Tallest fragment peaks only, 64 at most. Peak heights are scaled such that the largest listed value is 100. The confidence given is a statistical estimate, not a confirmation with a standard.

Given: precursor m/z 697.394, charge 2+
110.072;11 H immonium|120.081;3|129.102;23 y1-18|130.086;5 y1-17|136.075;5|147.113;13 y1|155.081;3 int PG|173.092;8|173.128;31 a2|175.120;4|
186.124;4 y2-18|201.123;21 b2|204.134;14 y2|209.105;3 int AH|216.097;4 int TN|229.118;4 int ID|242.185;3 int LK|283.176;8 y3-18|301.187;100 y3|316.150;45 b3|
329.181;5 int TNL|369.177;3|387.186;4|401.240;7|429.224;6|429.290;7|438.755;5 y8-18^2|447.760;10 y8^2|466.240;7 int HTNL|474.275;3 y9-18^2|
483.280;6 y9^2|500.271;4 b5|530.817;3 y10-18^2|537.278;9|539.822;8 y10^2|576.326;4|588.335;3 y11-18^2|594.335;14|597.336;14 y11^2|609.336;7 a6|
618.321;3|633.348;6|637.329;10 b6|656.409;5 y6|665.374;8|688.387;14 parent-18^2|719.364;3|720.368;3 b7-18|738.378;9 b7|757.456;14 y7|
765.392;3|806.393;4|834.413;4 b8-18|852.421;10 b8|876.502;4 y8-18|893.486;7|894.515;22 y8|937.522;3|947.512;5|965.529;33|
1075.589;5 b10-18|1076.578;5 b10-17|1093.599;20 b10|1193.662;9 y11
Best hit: SIDIAHTNLKPGK
ID confidence: 0.99
Calculated mass: 1392.7725 Da; Bonds covered: 10 of 12; Protein: Neutral ceramidase (Asah2, Q9JHE3); Residues: 206-218; Neutral mass: 1392.773 Da; Residues whose order the peaks leave open: S1-I2, L9-K10

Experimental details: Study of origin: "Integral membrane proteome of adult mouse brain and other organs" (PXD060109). Derived from Mus musculus. Conditions of this sample: genotype: wild type; material: intestine; extract: integral membrane fraction (carbonate-extracted); time: adult. Proteins were digested with trypsin.